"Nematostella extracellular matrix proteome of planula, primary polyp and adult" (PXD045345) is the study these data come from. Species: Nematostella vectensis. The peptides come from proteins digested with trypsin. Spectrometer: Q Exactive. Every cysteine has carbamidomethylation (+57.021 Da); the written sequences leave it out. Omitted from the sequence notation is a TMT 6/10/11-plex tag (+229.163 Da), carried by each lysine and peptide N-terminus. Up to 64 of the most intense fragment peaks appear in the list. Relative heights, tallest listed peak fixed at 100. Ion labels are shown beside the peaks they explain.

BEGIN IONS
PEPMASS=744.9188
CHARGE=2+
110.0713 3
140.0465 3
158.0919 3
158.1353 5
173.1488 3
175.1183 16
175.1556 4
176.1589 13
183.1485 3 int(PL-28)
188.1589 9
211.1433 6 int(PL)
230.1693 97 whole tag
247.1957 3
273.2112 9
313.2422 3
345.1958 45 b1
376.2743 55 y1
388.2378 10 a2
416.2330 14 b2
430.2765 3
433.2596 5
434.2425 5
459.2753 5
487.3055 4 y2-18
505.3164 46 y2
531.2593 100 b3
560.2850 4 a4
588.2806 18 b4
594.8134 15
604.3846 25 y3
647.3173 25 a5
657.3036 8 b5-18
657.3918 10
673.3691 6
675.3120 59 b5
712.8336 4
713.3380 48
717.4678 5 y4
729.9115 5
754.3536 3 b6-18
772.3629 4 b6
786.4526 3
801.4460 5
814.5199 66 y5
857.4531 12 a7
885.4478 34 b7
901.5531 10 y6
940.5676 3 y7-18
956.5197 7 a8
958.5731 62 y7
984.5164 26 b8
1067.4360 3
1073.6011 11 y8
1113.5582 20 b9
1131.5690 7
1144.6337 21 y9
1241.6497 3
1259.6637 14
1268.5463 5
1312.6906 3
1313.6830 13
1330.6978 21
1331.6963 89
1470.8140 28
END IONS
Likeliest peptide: DADGSPLVEK
Confidence: 99%
Runners-up: n/a
Monoisotopic mass: 1487.8237 Da; Mass error: -0.5 ppm; Intensity explained: 68%; Bonds covered: 9 of 9; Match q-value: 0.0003; Order not fixed by the main ion series: none